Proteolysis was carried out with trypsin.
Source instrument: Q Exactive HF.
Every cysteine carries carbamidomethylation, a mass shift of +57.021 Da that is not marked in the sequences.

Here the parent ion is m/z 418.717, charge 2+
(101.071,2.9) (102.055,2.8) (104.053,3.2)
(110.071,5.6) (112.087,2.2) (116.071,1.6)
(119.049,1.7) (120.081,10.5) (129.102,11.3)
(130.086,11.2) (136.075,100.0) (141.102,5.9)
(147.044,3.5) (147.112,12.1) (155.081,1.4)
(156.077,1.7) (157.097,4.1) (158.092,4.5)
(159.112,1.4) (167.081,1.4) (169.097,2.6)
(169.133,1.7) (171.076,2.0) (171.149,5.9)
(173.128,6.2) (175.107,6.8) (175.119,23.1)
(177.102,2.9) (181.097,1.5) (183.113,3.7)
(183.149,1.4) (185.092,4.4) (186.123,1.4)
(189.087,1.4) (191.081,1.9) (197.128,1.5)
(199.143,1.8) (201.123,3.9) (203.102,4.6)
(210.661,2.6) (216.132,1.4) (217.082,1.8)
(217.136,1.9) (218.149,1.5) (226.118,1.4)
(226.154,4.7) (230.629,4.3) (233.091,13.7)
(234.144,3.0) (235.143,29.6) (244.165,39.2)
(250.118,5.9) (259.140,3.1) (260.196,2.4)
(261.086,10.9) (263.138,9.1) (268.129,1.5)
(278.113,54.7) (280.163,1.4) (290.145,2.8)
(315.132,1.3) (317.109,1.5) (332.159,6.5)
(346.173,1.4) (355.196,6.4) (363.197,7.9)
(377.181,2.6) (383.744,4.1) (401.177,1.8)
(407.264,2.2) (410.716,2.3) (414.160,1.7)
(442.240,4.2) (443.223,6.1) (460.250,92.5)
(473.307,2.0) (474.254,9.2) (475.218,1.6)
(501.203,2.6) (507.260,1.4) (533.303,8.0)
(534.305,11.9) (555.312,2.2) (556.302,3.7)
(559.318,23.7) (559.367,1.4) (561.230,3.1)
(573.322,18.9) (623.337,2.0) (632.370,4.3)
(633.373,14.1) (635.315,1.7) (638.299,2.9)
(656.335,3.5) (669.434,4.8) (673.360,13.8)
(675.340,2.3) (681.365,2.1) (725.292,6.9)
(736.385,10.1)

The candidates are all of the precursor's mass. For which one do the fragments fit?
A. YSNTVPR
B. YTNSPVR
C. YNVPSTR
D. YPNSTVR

Option: C; peptide: YNVPSTR. Counting the matched b and y ions gives 2 for A, 2 for B, 9 for C and 2 for D.

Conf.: 98%
Marked peaks: y1 175.119, y3 363.197, y4 460.250, y4^2+ 230.629, y5 559.318, y5^2+ 280.163, y6 673.360, b2 278.113, b3 377.181, y1-NH3 158.092, y2-NH3 259.140, y3-NH3 346.173, y4-H2O 442.240, y4-NH3 443.223, y6-NH3 656.335, b2-NH3 261.086, a2 250.118, internal PS-CO 157.097, internal PS-H2O 167.081, internal VP-CO 169.133, internal ST-H2O 171.076, internal PS 185.092, internal ST 189.087, internal VP 197.128, imm(R-NH3) 112.087, imm(Y) 136.075